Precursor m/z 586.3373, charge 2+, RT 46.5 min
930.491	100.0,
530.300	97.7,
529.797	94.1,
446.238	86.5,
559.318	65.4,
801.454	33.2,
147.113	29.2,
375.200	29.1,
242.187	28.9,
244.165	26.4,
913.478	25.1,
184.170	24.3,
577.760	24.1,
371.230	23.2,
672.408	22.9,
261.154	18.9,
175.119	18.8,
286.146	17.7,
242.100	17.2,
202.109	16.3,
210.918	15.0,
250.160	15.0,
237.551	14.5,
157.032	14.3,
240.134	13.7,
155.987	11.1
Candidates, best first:
#1 IKEELIANNK - confident, 99%
Mods: none; Matched intensity: 74%; Bond coverage: 9 of 9; Source protein: Isoleucine--tRNA ligase (ileS, Q6MKX0); Location: 426-435; Precursor neutral mass: 1170.660 Da; Stretches of unproven order: none
Marked peaks: y1 at 147.113, b2 at 242.187, y2 at 261.154, b3 at 371.230, y3 at 375.200, y4 at 446.238, y9++ at 529.797, y9++ isotope at 530.300, y5 at 559.318, y6 at 672.408, y7 at 801.454, y8-NH3 at 913.478, y8 at 930.491

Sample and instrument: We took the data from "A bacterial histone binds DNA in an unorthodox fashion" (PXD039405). Experimental condition: organism: Bdellovibrio bacteriovorus; material: cells; extract: whole cell extract; method: Q Exactive, HCD, 120 min gradient. Cleaved with trypsin. Fragmentation used: HCD.